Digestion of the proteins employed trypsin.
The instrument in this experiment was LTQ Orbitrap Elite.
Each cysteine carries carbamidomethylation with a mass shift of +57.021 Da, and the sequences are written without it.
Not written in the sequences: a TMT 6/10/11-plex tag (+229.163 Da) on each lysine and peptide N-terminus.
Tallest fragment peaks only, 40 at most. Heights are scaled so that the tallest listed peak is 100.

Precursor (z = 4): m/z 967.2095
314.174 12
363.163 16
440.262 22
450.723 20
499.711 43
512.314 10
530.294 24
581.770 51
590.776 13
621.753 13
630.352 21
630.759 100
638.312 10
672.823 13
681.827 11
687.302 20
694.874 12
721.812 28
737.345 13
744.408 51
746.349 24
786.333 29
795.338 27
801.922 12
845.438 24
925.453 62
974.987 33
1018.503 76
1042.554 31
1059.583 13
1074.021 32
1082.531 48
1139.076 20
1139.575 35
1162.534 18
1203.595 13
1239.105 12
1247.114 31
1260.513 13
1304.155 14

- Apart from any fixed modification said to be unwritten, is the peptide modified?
  Yes, the following: phosphorylation on S3.

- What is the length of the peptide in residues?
  A total of 32 residues.

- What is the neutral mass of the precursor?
  A neutral mass of 3864.809 Da follows from (m/z − 1.00728) × 4.

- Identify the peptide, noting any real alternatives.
  1. RGS[Phospho]DASDFDISEIQSVCSDVETVPQTHRPAPR, probability 98%

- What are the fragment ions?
  440.262: y4, 1059.583: y9, 530.294: y9^2, 630.352: y11^2 +TV, 694.874: y12^2 +E, 744.408: y13^2 +V, 801.922: y14^2 +D, 845.438: y15^2 +S, 925.453: y16^2 +C, 974.987: y17^2 +V, 1018.503: y18^2 +S, 1082.531: y19^2 +Q, 1139.076: y20^2 +I, 1203.595: y21^2 +E, 1247.114: y22^2 +S, 363.163: b4^2, 499.711: b7^2 +ASD, 1260.513: b9 +FD, 630.759: b9^2, 687.302: b10^2 +I, 795.338: b12^2 +SE, 1042.554: y9-NH3, 1074.021: y19-NH3^2, 512.314: b3-H3PO4, 314.174: b4-H3PO4^2, 450.723: b7-H3PO4^2, 1162.534: b9-H3PO4, 581.770: b9-H3PO4^2, 621.753: b9-H2O^2, 638.312: b10-H3PO4^2, 681.827: b11-H3PO4^2, 721.812: b11-H2O^2, 746.349: b12-H3PO4^2, 786.333: b12-H2O^2, 1139.575: y20^2 M+1

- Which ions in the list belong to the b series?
  b4, b7, b9, b10 and b12.

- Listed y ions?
  y4, y9, y11, y12, y13, y14, y15, y16, y17, y18, y19, y20, y21 and y22.